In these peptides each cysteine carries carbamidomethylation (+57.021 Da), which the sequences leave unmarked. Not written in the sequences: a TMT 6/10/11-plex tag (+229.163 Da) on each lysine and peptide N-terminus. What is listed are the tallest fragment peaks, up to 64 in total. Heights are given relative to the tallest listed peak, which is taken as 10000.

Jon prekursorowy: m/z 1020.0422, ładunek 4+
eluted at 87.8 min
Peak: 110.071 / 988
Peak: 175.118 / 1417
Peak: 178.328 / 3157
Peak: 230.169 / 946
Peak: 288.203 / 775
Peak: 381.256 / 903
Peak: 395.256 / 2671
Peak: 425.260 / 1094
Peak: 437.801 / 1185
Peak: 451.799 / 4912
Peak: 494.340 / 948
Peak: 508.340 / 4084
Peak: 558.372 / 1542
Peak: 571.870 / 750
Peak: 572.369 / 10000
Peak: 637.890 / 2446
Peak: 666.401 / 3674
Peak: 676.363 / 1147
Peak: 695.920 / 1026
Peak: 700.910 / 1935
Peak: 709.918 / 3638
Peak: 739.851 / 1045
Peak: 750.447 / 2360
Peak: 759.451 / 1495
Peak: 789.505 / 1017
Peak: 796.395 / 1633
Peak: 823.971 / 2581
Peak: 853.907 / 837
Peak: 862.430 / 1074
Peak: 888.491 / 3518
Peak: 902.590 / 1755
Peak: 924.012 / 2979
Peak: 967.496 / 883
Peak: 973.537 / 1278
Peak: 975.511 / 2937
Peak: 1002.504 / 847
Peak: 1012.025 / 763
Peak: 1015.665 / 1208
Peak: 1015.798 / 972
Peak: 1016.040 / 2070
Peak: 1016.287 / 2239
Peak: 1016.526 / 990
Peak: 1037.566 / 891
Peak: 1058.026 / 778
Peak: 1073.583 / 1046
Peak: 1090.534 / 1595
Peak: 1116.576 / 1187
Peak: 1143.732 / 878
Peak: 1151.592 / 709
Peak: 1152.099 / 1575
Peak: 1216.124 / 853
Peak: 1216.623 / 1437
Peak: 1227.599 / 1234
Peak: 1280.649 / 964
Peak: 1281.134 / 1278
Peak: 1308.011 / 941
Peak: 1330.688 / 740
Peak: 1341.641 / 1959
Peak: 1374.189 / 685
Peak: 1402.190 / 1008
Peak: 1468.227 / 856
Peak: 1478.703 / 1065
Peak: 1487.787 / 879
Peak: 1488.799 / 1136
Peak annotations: 110.071: immonium H, 175.118: y1, 230.169: tag ion, 288.203: y2, 395.256: b3²⁺, 425.260: y3, 451.799: b4²⁺, 508.340: b5²⁺, 572.369: b6²⁺, 637.890: b7²⁺, 666.401: b8²⁺, 676.363: y5, 700.910: b9-H2O²⁺, 709.918: b9²⁺, 739.851: y12²⁺, 750.447: b10-H2O²⁺, 759.451: b10²⁺, 789.505: b3, 796.395: y13²⁺, 823.971: b11²⁺, 853.907: y14²⁺, 862.430: y7, 888.491: b12²⁺, 902.590: b4, 924.012: b13²⁺, 973.537: b14²⁺, 975.511: y8, 1002.504: y17²⁺, 1015.665: b5, 1037.566: b15²⁺, 1058.026: y18-NH3²⁺, 1090.534: y9, 1143.732: b6, 1151.592: y20²⁺, 1152.099: y20²⁺+i, 1216.124: y21²⁺, 1216.623: y21²⁺+i, 1227.599: y10, 1341.641: y11, 1402.190: y25²⁺, 1478.703: y12
Match: KMALIQMGSVEEAVQALIDLHNHDLGENHHLR [99%]
Formula: C171[13C]8H292N50[15N]2O52S2
Monoisotopic mass: 4076.1454 Da
Explained intensity: 75%
Backbone bonds with an ion: 25 of 31
Organism: Homo sapiens
Precursor neutral mass: 4076.140 Da

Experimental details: The sample analysed here came from Homo sapiens. Sample conditions: material: cultured cells. The proteins were cleaved with trypsin. The peptide ions were fragmented by HCD; the mass spectrometer was Orbitrap Fusion Lumos.